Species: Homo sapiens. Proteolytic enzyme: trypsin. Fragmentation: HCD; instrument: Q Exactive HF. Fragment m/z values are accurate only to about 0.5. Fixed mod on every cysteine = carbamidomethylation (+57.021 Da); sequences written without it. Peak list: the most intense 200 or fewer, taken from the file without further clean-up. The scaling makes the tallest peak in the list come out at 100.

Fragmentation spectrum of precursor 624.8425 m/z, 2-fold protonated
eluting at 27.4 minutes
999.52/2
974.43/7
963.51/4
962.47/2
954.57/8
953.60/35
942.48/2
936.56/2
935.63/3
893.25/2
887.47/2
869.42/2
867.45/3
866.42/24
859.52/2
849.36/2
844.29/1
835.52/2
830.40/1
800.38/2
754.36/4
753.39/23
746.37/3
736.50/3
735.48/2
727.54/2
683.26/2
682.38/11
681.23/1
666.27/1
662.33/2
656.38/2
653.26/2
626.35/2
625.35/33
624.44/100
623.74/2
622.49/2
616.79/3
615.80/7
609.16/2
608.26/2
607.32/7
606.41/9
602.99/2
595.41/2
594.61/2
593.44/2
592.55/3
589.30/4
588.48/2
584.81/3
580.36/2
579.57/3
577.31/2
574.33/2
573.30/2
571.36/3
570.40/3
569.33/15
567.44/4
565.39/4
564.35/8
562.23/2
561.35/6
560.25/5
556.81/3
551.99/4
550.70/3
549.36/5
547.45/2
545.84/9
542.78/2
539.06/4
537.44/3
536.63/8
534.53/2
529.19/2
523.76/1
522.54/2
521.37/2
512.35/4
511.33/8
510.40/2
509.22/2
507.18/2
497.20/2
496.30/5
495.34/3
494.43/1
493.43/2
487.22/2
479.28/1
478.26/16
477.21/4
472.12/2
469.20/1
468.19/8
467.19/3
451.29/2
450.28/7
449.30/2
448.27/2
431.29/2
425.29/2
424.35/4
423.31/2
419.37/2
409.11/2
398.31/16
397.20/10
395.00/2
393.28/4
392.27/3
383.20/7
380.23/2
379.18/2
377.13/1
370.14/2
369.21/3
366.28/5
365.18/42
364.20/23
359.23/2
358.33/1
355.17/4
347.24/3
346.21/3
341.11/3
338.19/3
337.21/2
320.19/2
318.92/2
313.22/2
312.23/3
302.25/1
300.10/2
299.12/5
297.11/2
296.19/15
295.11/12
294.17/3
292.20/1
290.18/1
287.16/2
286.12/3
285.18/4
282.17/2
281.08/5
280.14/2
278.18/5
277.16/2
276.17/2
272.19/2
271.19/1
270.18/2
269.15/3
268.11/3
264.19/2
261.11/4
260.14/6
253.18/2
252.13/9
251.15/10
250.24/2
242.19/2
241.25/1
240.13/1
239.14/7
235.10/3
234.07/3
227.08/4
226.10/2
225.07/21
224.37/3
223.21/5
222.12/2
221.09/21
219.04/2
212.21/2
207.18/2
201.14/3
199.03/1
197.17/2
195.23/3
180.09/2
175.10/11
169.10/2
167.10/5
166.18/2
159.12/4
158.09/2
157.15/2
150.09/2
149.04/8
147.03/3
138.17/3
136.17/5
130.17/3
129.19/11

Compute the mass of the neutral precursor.
(m/z − 1.00728) × 2 = 1247.670 Da.

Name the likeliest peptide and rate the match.
TGHSLALGSLHR
Confidence: 99%

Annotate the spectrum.
y(1) = 175.10, y(2) = 312.23, y(5) = 569.33, y(6) = 682.38, y(7) = 753.39, y(8) = 866.42, y(9) = 953.60, y(10)^2 = 545.84, b(2) = 159.12, b(3) = 296.19, b(4) = 383.20, b(5) = 496.30, y(2)-NH3 = 295.11, b(3)-H2O = 278.18, b(4)-H2O = 365.18, b(5)-H2O = 478.26, b(6)-H2O = 549.36, b(7)-H2O = 662.33, a(3) = 268.11, a(4) = 355.17, a(5) or y(9)-H2O^2 = 468.19, p-H2O^2 = 615.80, b(4)-H2O M+1 = 366.28, b(5)-H2O M+1 = 479.28, b(5) M+1 = 497.20, y(5) M+1 = 570.40, y(6) M+1 = 683.26, y(7) M+1 = 754.36, y(8) M+1 = 867.45, y(9) M+1 = 954.57